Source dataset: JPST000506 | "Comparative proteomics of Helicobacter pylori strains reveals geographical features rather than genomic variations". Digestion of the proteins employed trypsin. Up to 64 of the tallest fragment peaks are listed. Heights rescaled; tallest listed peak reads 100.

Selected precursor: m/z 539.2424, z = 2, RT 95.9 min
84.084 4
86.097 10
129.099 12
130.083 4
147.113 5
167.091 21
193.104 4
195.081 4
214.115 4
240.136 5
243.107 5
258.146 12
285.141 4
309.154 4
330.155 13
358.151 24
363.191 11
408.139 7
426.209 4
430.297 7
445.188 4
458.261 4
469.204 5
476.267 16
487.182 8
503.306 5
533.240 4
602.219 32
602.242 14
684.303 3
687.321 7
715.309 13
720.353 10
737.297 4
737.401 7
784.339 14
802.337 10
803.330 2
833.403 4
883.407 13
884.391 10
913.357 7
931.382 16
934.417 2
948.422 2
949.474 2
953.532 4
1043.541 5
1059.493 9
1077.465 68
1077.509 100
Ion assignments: 147.113 = y1+ | 363.191 = y3+ | 476.267 = y4+ | 720.353 = y6+ | 883.407 = y7+ | 358.151 = b2+ | 602.219 = b4+ | 715.309 = b5+ | 802.337 = b6+ | 931.382 = b7+ | 258.146 = y2-H2O+ | 458.261 = y4-H2O+ | 784.339 = b6-H2O+ | 913.357 = b7-H2O+ | 167.091 = a1+ | 330.155 = a2+ | 408.139 = internal YED | 86.097 = immonium L/I
Candidates, best first:
1. H[Carbamidomethyl]YEDLSEK (fair)
2. [Carbamidomethyl]-HYEDLSEK (speculative)
The fragments leave the site open.
Measured neutral mass: 1076.470 Da